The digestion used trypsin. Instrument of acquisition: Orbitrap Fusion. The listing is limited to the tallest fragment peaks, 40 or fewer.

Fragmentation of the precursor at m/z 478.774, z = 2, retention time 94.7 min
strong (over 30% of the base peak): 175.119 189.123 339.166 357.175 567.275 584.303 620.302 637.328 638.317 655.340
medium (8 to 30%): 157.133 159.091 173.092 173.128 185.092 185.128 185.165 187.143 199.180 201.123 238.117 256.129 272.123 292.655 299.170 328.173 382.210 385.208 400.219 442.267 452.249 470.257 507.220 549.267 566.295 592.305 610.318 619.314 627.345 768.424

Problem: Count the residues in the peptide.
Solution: It contains 10 residues.

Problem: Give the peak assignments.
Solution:
mz,ion
189.123,y2+ +IG
185.092,b2+ +PS
256.129,b3+ +A
357.175,b4+ +T
470.257,b5+ +L
584.303,b6+ +N
655.340,b7+ +A
768.424,b8+ +I
238.117,b3-H2O+
339.166,b4-H2O+
452.249,b5-H2O+
566.295,b6-H2O+
567.275,b6-NH3+
637.328,b7-H2O+
638.317,b7-NH3+
442.267,a5+
627.345,a7+
157.133,internal-AI-CO
173.092,internal-AT
185.128,internal-AI
299.170,internal-LNA
400.219,internal-ATLN

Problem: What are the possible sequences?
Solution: PSATLNAIIG
Reliability: secure
Competing matches: none

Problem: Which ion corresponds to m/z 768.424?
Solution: The signal at m/z 768.424 is annotated b8+: the first 8 residues (PSATLNAI), charge 1+.

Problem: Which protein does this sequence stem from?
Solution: Isocitrate dehydrogenase [NADP] (icd, Q5LKR6, Ruegeria pomeroyi), residues 728 to 737.

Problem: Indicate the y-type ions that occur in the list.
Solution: y2.